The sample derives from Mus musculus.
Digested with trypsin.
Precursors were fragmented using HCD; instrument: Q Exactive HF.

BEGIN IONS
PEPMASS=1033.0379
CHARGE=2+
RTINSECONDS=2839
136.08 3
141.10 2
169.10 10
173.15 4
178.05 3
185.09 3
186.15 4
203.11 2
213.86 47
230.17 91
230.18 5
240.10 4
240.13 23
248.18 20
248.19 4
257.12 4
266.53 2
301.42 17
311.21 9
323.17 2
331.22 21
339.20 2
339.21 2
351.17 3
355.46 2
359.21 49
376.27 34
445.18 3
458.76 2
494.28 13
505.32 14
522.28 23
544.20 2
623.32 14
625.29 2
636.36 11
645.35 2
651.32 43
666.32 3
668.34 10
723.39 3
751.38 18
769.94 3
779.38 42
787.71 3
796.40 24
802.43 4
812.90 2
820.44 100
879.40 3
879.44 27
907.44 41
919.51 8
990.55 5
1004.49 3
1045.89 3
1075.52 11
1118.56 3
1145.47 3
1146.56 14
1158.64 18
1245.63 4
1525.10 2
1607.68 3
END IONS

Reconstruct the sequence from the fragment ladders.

The precursor, m/z 1033.0379 with charge state 2+, has neutral mass 2064.061 Da.

y ions, from the C-terminus, starting at water plus a proton (19.018):
y1 376.27: +357.25 = K(+229.16)
y2 505.32: +129.05 = E
y3 636.36: +131.04 = M
y4 723.39: +87.03 = S
y5 820.44: +97.05 = P
y6 919.51: +99.07 = V
y7 990.55: +71.04 = A
y9 1158.64: +168.09 = perhaps A + P (order unknown)
From the final y ion to the full peptide (MH+): 906.43 = an unassigned stretch

b ions, from the N-terminus, starting at a proton (1.007):
b1 359.21: +358.20 = E with the terminal +229.16
b2 522.28: +163.07 = Y
b3 651.32: +129.04 = E
b4 779.38: +128.06 = Q
b5 907.44: +128.06 = Q
b6 1004.49: +97.05 = P
b7 1075.52: +71.03 = A
b8 1146.56: +71.04 = A
b9 1245.63: +99.07 = V

Assigned peptide [TMT6plex]-EYEQQPAAVPSMEK[TMT6plex], theoretical mass 2064.060 Da.

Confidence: 0.99
Peaks accounted for:
m/z 376.27: y1+
m/z 505.32: y2+
m/z 636.36: y3+
m/z 723.39: y4+
m/z 820.44: y5+
m/z 919.51: y6+
m/z 990.55: y7+
m/z 1158.64: y9+
m/z 359.21: b1+
m/z 522.28: b2+
m/z 651.32: b3+
m/z 779.38: b4+
m/z 907.44: b5+
m/z 1004.49: b6+
m/z 1075.52: b7+
m/z 1146.56: b8+
m/z 1245.63: b9+
m/z 802.43: y5-H2O+
m/z 331.22: a1+
m/z 494.28: a2+
m/z 623.32: a3+
m/z 751.38: a4+
m/z 879.44: a5+
m/z 1118.56: a8+
m/z 141.10: int PA-CO
m/z 169.10: int PA
m/z 185.09: int PS
m/z 240.13: int PAA
m/z 257.12: int QQ
m/z 339.20: int PAAV
m/z 445.18: int PSME
m/z 136.08: imm. Y
m/z 230.17: cleaved tag